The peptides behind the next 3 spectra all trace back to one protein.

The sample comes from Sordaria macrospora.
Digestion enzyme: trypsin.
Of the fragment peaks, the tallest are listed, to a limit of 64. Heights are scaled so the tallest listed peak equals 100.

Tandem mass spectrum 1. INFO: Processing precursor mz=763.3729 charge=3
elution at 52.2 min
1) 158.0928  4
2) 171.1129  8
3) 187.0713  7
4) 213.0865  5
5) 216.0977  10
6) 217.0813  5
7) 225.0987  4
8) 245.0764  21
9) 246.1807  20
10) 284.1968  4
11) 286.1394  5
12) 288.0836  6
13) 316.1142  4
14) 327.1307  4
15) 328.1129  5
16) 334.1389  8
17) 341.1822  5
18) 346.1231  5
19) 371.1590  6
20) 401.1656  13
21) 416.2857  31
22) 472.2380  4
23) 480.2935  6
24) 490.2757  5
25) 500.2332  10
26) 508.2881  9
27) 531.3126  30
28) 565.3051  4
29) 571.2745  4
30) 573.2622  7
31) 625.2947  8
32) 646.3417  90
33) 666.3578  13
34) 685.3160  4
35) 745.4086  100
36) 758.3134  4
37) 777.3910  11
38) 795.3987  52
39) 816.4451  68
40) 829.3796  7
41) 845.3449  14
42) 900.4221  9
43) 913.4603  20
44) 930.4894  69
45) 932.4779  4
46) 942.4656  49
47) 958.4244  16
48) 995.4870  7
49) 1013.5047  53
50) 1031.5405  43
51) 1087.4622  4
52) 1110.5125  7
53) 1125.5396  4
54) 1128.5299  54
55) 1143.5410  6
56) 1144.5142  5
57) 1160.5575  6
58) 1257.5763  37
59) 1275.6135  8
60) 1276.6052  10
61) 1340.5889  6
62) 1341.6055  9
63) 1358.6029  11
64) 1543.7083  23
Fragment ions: b2 (171.11); int(AD) (187.07); int(TN) (216.10); int(DE-CO) (217.08); int(SH) (225.10); int(DE) (245.08); y2 (246.18); b3 (284.20); int(AVD) (286.14); int(DDG) (288.08); int(ADE) (316.11); int(DET-H2O) (328.11); int(FAD) (334.14); int(DET) (346.12); int(AVDD) (401.17); y4 (416.29); a5 (480.29); b5-H2O (490.28); b5 (508.29); y5 (531.31); b6 (565.31); y6 (646.34); b7 (666.36); y7 (745.41); b8-H2O (777.39); b8 (795.40); y8 (816.45); y9-NH3 (913.46); y9 (930.49); b9 (942.47); b10-H2O (995.49); b10 (1013.50); y10 (1031.54); b11-H2O (1110.51); b11 (1128.53); y11-NH3 (1143.54); b12 (1257.58); y12 (1275.61); b15 (1543.71)
Suggested sequence: GIISHGTEFADETNAVDDGLVK (prob. 0.99)

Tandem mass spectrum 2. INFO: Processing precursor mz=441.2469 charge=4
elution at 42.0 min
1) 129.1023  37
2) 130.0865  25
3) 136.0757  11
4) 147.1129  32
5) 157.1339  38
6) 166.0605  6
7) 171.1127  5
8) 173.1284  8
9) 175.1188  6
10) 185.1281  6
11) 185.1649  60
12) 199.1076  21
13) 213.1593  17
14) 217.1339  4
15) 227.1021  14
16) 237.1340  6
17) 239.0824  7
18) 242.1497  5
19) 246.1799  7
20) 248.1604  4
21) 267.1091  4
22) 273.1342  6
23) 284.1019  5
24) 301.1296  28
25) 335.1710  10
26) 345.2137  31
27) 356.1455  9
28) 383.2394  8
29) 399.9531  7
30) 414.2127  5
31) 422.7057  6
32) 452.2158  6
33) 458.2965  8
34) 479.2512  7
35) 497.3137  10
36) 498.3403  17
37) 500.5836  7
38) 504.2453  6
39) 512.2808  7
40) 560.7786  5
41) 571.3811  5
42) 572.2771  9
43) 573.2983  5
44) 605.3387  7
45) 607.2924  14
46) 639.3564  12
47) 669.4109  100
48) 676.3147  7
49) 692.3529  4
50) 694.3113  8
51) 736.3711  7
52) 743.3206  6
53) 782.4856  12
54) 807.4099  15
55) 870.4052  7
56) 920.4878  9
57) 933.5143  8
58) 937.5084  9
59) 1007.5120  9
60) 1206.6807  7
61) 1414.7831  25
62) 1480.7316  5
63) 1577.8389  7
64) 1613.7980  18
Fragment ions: y1-H2O (129.10); y1-NH3 (130.09); immonium Y (136.08); y1 (147.11); a2 (157.13); b2 (185.13); int(AGL) (242.15); y2 (248.16); y3 (345.21); int(LYH) (414.21); y4 (458.30); y5 (571.38); y8-NH3 (920.49); y8 (937.51); y11 (1206.68); y13 (1414.78); y14 (1577.84)
Suggested sequence: ALYHAGLVNDHLLPTK (prob. 0.99)

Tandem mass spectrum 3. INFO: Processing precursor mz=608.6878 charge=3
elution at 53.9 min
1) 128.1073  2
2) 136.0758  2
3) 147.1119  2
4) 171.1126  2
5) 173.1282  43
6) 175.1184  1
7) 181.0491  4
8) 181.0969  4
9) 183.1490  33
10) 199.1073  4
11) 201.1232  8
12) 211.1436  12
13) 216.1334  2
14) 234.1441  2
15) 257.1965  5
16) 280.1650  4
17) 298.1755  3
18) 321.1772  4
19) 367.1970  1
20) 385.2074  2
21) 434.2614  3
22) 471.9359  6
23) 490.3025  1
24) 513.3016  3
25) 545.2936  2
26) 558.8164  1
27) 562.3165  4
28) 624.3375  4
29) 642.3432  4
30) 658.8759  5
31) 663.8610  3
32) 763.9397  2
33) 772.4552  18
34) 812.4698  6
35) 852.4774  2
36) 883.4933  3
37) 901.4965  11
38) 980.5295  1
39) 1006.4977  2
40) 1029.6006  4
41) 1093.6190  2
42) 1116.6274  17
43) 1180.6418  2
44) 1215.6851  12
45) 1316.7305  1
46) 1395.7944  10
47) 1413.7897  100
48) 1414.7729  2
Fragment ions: y1 (147.11); int(PT-CO) (171.11); a2 (173.13); int(PT-H2O) (181.10); int(IP-CO) (183.15); int(PT) (199.11); b2 (201.12); int(IP) (211.14); y2-H2O (216.13); y2 (234.14); b3-H2O (280.17); b3 (298.18); y3 (321.18); int(PTVS) (385.21); y4 (434.26); b5-H2O (490.30); int(PTVSK) (513.30); y5-NH3 (545.29); y10^2 (558.82); y5 (562.32); int(PTVSKE) (642.34); y12^2 (658.88); y14^2 (763.94); y7 (772.46); y15^2 (812.47); y8-H2O (883.49); y8 (901.50); y9 (1029.60); y10 (1116.63); y11 (1215.69); y12 (1316.73); y13-H2O (1395.79); y13 (1413.79)
Suggested sequence: SIPIPTVSKEPIQLSSK (prob. 0.99)

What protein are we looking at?
Dicer-like protein 2 (SMACR_06757, A0A8S8ZLA7).